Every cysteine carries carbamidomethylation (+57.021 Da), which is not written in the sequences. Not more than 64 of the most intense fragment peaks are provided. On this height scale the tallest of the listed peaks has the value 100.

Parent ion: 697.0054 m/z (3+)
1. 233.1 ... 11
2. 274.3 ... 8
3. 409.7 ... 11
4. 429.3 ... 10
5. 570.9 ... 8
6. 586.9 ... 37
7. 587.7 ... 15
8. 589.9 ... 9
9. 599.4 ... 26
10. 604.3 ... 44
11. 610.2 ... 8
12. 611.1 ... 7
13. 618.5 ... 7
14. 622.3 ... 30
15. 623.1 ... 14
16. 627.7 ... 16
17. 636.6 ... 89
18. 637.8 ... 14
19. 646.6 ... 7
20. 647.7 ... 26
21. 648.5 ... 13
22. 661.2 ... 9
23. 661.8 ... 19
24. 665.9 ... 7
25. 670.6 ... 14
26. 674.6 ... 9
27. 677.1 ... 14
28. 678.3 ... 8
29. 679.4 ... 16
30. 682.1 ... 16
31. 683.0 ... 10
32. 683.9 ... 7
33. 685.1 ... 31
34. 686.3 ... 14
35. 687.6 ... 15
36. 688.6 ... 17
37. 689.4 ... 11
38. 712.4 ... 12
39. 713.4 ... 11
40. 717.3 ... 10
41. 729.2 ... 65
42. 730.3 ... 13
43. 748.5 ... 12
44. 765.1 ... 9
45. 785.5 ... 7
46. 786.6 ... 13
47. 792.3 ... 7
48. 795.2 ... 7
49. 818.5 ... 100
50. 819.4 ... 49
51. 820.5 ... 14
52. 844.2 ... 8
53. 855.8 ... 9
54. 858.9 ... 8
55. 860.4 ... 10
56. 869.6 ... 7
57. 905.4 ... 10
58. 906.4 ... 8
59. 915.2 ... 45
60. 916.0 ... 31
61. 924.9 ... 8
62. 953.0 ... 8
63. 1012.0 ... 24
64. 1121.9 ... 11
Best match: unidentified

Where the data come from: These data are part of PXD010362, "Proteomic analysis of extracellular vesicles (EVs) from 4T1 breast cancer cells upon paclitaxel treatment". Derived from Mus musculus. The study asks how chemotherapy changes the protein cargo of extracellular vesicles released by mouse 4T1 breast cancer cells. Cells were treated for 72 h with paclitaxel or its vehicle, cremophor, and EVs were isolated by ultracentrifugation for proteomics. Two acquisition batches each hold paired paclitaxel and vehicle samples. Experimental condition: strain: 4T1; material: extracellular vesicles; treatment: paclitaxel; time: 72 h; medium: EV-depleted medium with 5% FBS. Instrument | LTQ Orbitrap Elite. Expect fragment mass errors of up to 0.5 m/z.